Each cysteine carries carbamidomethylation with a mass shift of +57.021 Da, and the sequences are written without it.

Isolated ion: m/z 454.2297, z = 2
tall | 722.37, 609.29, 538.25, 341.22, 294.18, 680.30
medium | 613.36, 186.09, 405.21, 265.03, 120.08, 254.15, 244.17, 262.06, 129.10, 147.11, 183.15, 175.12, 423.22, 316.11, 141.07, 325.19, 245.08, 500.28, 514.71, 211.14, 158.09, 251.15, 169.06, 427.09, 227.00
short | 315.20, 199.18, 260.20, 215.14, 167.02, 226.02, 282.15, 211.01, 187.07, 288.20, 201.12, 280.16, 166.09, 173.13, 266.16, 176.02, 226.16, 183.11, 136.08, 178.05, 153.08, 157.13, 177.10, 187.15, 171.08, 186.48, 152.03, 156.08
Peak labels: 147.11 y1 +K | 294.18 y2 +F | 423.22 y3 +E | 538.25 y4 +D | 609.29 y5 +A | 722.37 y6 +L | 186.09 b2 +AN | 129.10 y1-18 | 405.21 y3-18 | 169.06 b2-17 | 282.15 b3-17 | 158.09 a2 | 187.07 int AD | 245.08 int DE | 316.11 int ADE | 120.08 immonium F
Peptide call: ANLADEFK
Confidence: 0.99
Formula: C40H62N10O14
Cleavages seen: 6 of 7
Protein: Aconitate hydratase, mitochondrial (ACO2, Q99798)
Residues: 316-323
Neutral mass: 906.445 Da
Cleavage: one end was not made by the enzyme
Residues the ladder does not order: A1-N2

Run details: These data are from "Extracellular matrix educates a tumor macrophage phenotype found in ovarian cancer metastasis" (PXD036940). Sample origin: Homo sapiens. Conditions of this sample: clinical group: ovarian cancer metastasis; extract: ECM enrichment, urea solubilization, trypsin digest. The enzyme used for digestion was trypsin. Data acquired on Q Exactive.